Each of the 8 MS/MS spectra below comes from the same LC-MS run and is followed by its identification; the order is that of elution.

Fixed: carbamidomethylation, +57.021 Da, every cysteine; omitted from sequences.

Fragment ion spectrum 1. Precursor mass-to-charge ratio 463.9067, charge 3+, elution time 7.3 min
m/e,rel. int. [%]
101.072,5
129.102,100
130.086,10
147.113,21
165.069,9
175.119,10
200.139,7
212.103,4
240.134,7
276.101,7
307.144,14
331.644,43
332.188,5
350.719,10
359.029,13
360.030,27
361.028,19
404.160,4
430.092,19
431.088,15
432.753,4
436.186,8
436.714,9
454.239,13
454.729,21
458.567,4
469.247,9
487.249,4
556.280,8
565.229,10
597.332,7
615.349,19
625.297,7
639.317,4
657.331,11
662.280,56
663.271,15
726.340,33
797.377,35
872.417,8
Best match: IKKGEATPEECK (0.90)
Modifications: only the fixed ones
Mass error: +0.9 ppm
Protein: 60S ribosomal protein L13 (100116342, K7IV97)
Residues: 132-143
Ions assigned: {"147.113": "y1", "307.144": "y2", "436.186": "y3", "565.229": "y4", "662.280": "y5", "331.644": "y5++", "129.102": "y1-H2O", "130.086": "y1-NH3"}
Probable second peptide in the scan: M[Oxidation]QQISQTSHGQK, charge 3, m/z 463.56; its peaks: b2 276.101, b3 404.160, y5 556.280, y6 657.331, y8 872.417

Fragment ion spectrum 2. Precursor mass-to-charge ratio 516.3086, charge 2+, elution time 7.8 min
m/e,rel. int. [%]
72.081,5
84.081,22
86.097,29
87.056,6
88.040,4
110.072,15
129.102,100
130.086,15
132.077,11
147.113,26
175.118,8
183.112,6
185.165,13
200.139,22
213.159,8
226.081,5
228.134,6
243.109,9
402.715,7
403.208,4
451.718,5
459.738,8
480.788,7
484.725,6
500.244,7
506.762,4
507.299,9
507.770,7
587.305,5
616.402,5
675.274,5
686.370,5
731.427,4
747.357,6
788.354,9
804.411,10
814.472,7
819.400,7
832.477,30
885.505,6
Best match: AKTDKELVK (0.98)
Modifications: none
Mass error: +0.4 ppm
Protein: Eukaryotic translation initiation factor 4 gamma 3-like (A0A7M6UG08)
Residues: 139-147
Ions assigned: {"147.113": "y1", "616.402": "y5", "731.427": "y6", "832.477": "y7", "480.788": "y8++", "200.139": "b2", "885.505": "b8", "129.102": "y1-H2O", "130.086": "y1-NH3", "814.472": "y7-H2O", "183.112": "b2-NH3", "507.299": "p-H2O++", "72.081": "imm(V)", "84.081": "imm(K-NH3)", "86.097": "imm(L/I)", "88.040": "imm(D)"}

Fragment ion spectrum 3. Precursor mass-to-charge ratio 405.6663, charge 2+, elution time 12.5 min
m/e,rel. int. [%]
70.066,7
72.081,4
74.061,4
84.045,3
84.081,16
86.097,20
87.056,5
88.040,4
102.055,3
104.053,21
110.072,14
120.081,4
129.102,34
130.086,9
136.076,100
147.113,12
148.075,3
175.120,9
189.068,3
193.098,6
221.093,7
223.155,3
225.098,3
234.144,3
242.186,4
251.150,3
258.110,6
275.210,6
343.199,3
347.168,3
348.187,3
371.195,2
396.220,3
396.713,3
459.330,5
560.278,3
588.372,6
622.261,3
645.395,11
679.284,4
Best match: MGSGMGDR (0.90)
Modifications: none
Mass error: +2.5 ppm
Ions assigned: {"175.120": "y1", "347.168": "y3", "622.261": "y6", "679.284": "y7", "189.068": "b2", "88.040": "imm(D)", "104.053": "imm(M)"}

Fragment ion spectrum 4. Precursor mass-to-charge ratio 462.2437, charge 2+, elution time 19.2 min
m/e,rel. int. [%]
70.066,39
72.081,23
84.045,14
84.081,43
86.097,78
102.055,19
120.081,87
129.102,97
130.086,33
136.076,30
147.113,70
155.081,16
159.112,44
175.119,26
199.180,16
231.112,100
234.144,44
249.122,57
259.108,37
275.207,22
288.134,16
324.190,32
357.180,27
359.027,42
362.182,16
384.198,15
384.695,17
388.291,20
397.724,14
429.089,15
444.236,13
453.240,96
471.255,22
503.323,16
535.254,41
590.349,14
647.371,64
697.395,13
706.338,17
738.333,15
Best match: EFGSDLKK (0.99)
Modifications: none
Mass error: -3.4 ppm
Protein: Protein stoned-B (A0A7M7TDC4)
Residues: 754-761
Ions assigned: {"147.113": "y1", "275.207": "y2", "388.291": "y3", "503.323": "y4", "590.349": "y5", "647.371": "y6", "324.190": "y6++", "397.724": "y7++", "129.102": "y1-H2O", "130.086": "y1-NH3", "259.108": "b2-H2O", "102.055": "a1", "249.122": "a2", "453.240": "p-H2O++", "84.045": "imm(E-H2O)", "84.081": "imm(K-NH3)", "86.097": "imm(L/I)", "120.081": "imm(F)"}

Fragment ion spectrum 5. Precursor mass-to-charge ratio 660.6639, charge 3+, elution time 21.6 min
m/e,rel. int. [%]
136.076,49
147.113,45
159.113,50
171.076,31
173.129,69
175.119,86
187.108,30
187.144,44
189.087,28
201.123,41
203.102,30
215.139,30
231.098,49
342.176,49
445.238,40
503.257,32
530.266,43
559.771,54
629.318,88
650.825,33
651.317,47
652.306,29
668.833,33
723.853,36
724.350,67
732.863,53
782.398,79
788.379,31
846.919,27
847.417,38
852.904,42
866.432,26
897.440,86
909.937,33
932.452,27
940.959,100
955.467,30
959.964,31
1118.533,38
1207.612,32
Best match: VSTEVQETAEDTKDKATK (0.90)
Modifications: none
Mass error: +0.2 ppm
Ions assigned: {"147.113": "y1", "1207.612": "y11", "668.833": "y12++", "732.863": "y13++", "782.398": "y14++", "846.919": "y15++", "897.440": "y16++", "940.959": "y17++", "187.108": "b2", "445.238": "y8-NH3++", "723.853": "y13-H2O++", "724.350": "y13-NH3++", "932.452": "y17-NH3++", "159.113": "a2", "847.417": "y15++ M+1"}

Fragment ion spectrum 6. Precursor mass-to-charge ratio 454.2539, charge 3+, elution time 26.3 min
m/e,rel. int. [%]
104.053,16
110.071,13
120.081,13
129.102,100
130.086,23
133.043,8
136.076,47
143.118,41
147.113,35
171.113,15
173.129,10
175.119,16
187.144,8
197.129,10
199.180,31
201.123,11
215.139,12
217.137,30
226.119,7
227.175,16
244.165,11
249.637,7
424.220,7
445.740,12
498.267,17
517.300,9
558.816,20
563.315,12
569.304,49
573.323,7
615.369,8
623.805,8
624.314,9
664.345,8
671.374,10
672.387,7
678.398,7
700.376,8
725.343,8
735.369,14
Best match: MIKDEVKDAALK (0.90)
Modifications: none
Mass error: -2.4 ppm
Ions assigned: {"147.113": "y1", "517.300": "y5", "558.816": "y10++", "615.369": "y11++", "129.102": "y1-H2O", "130.086": "y1-NH3", "217.137": "a2", "104.053": "imm(M)"}

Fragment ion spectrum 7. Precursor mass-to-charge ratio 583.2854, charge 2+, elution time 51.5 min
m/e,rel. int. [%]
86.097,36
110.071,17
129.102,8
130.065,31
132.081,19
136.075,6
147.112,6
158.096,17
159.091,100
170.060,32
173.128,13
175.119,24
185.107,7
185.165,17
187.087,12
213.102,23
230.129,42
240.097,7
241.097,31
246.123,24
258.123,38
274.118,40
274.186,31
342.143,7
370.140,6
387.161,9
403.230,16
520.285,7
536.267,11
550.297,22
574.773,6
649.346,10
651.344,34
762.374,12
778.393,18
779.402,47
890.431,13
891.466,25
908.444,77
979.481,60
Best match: WAEQTFEVR (0.99)
Modifications: none
Mass error: -0.1 ppm
Protein: Calnexin (100124226, A0A7M7QIR3)
Residues: 442-450
Ions assigned: {"175.119": "y1", "274.186": "y2", "403.230": "y3", "550.297": "y4", "651.344": "y5", "779.402": "y6", "908.444": "y7", "979.481": "y8", "258.123": "b2", "387.161": "b3", "762.374": "y6-NH3", "890.431": "y7-H2O", "230.129": "a2", "574.773": "p-NH3++", "159.091": "imm(W)"}

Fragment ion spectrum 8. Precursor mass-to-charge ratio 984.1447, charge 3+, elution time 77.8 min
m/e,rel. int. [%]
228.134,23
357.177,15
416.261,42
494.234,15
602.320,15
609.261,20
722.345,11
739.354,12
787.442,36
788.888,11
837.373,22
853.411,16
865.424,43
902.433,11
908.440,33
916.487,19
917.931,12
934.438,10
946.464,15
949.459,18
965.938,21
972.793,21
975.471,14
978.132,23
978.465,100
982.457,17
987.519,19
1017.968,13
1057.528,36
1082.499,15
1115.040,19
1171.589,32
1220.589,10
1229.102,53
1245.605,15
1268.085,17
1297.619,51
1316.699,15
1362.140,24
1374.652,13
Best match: NLEHDLDNIREQVEEEAEGKADLQR (0.99)
Modifications: none
Mass error: +2.0 ppm
Ions assigned: {"416.261": "y3", "602.320": "y5", "787.442": "y7", "916.487": "y8", "987.519": "y9", "1245.605": "y11", "1374.652": "y12", "1057.528": "y18++", "1115.040": "y19++", "1171.589": "y20++", "1229.102": "y21++", "1297.619": "y22++", "865.424": "y22+++", "1362.140": "y23++", "228.134": "b2", "357.177": "b3", "494.234": "b4", "609.261": "b5", "722.345": "b6", "837.373": "b7", "1220.589": "b10", "739.354": "b12++", "788.888": "b13++", "853.411": "b14++", "917.931": "b15++", "982.457": "b16++", "1017.968": "b17++", "1082.499": "b18++", "1268.085": "b22++", "978.132": "p-H2O+++", "978.465": "p-NH3+++"}

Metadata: Species: Nasonia vitripennis. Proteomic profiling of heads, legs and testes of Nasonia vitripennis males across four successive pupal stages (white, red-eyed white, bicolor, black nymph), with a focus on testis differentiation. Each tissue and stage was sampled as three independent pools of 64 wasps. Digestion was done with trypsin. Data acquired on Q Exactive HF.